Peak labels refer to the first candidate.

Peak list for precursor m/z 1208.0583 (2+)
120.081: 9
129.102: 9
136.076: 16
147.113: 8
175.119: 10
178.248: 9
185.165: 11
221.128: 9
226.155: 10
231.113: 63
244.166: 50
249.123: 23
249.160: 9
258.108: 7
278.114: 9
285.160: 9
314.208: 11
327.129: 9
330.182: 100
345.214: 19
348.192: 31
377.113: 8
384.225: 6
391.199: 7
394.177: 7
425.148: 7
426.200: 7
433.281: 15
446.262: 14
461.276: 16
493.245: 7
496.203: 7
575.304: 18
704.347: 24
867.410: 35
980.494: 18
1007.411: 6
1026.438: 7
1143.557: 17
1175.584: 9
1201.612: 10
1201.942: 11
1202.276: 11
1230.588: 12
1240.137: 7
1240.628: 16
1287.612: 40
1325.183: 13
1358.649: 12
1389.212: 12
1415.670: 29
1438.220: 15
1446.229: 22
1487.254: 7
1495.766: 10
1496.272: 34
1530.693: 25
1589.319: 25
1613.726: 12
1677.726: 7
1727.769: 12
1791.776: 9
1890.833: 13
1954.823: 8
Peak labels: {"y1 +K": 147.113, "y2 +P": 244.166, "y3 +T": 345.214, "y4 +T": 446.262, "y5 +E": 575.304, "y6 +E": 704.347, "y7 +Y": 867.410, "y8 +L": 980.494, "y9 +Y": 1143.557, "y10 +S": 1230.588, "y11 +G": 1287.612, "y12 +A": 1358.649, "y13 +G": 1415.670, "y14 +D": 1530.693, "y15 +M(ox)": 1677.726, "y16 +N": 1791.776, "y17 +Y": 1954.823, "b2 +FT": 249.123, "b3 +V": 348.192, "b4 +I": 461.276, "y1-H2O": 129.102, "y2-H2O": 226.155, "y15-CH4SO": 1613.726, "y16-CH4SO": 1727.769, "y17-CH4SO": 1890.833, "b2-H2O": 231.113, "b3-H2O": 330.182, "a2": 221.128, "a4": 433.281, "int YN": 278.114, "int TVI": 314.208, "int NM(ox)D": 377.113, "int IYN": 391.199, "int YNM(ox)": 425.148, "immonium F": 120.081, "immonium Y": 136.076}
Suggested sequence: FTVIYNM(ox)DGAGSYLYEETTPK
Conf.: 99%
Not ruled out: none found
Theoretical neutral mass: 2414.0988 Da
Precursor mass error: +1.3 ppm
Share of listed intensity explained: 70%
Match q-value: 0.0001

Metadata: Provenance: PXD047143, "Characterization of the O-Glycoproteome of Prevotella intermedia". The sample was prepared from Prevotella intermedia ATCC 25611 = DSM 20706. Recorded for this sample: strain: ATCC 25611. Digestion protease: trypsin. Instrument of acquisition: Orbitrap Fusion Lumos.